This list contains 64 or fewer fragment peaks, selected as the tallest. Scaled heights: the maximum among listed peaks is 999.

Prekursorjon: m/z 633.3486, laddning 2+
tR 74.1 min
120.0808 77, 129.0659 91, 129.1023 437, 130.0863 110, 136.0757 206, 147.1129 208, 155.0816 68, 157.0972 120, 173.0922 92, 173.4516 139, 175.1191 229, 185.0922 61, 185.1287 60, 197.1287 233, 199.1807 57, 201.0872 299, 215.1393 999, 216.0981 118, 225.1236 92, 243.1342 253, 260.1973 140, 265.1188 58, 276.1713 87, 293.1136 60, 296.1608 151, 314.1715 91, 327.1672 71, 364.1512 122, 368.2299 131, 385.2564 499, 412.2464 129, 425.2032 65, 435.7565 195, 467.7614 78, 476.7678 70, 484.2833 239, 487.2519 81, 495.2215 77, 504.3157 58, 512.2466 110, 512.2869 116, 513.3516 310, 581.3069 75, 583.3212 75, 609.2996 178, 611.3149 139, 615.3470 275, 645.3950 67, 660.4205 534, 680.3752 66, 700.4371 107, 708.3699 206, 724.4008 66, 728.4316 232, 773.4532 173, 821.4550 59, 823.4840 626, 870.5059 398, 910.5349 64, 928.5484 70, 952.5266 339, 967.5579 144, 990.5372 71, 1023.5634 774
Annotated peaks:
- 175.12: y1
- 385.26: y3
- 513.35: y4
- 660.42: y5
- 823.48: y6
- 412.25: y6(2+)
- 952.53: y7
- 476.77: y7(2+)
- 1023.56: y8
- 512.29: y8(2+)
- 243.13: b2
- 314.17: b3
- 368.23: y3-NH3
- 467.76: y7-H2O(2+)
- 225.12: b2-H2O
- 296.16: b3-H2O
- 425.20: b4-H2O
- 215.14: a2
- 173.09: internal AE-CO
- 185.13: internal IA
- 201.09: internal AE
- 265.12: internal EY-CO
- 276.17: internal FK
- 293.11: internal EY
- 364.15: internal AEY
- 120.08: imm(F)
- 136.08: imm(Y)
Proposed sequence: EIAEYFKPIR
Certainty: confident, 99%
Other candidates: n/a
PTMs: none
Chemical formula: C60H92N14O16
Theoretical neutral mass: 1264.6816 Da
Precursor mass error: +0.8 ppm
Matched intensity: 56%
Cleavages seen: 7 of 9
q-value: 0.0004
From protein: HMGL-like protein (oadA, D5RB19)
Taxon: Fusobacterium nucleatum
Order taken from the database: E1-I2, P8-I9
Likely co-fragmented peptide: KLGTSQILSPPGATNAVIK (3+), giving y1 147.11, y2 260.20, b6 615.35, y6 645.40, b7 728.43, y8 773.45, y9 870.51, b9 928.55, y10 967.56

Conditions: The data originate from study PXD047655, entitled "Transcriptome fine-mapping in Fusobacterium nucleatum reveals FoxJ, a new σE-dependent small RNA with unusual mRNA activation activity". The sample comes from Fusobacterium nucleatum subsp. nucleatum ATCC 23726. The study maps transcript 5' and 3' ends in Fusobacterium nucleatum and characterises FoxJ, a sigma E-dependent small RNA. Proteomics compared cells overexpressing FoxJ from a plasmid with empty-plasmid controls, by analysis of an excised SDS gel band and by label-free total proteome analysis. Sample conditions: strain: ATCC 23726; material: cells; genome: NZ_CP028109.1. The sample was digested using trypsin. The peptide ions were fragmented by HCD; the mass spectrometer was Orbitrap Fusion.